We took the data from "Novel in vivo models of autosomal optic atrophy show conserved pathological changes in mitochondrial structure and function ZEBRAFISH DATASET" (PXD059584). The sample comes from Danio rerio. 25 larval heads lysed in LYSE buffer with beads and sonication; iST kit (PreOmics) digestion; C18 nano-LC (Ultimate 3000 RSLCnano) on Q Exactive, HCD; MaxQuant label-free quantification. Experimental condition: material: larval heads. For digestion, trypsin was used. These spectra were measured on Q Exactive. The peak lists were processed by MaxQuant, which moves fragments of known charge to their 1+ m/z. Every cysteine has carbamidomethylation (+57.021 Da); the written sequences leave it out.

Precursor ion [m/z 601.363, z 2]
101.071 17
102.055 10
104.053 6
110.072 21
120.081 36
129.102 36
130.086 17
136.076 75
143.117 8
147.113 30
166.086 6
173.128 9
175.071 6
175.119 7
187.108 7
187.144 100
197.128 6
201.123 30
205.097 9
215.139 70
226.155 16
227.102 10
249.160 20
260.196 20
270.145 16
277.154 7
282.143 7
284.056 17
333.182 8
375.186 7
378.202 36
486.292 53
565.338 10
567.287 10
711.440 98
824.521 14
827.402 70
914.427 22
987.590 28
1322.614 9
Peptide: TLYIPKPEIK
ID confidence: very high
Modified residues: none
Elemental formula: C58H96N12O15
Backbone bonds with an ion: 6 of 9
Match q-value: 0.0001
Protein match: Dolichyl-diphosphooligosaccharide--protein glycosyltransferase subunit 2 isoform X1 (rpn2, A0AC58GPH3)
Location: 516-525
Protein's organism: Danio rerio
Observed mass: 1200.711 Da
Peak identities: 147.113 = y1; 260.196 = y2; 486.292 = y4; 711.440 = y6; 824.521 = y7; 987.590 = y8; 215.139 = b2; 378.202 = b3; 129.102 = y1-H2O; 130.086 = y1-NH3; 197.128 = b2-H2O; 187.144 = a2; 226.155 = int(PK); 227.102 = int(PE); 249.160 = int(LY-CO); 277.154 = int(LY); 565.338 = int(PKPEI); 102.055 = imm. E; 136.076 = imm. Y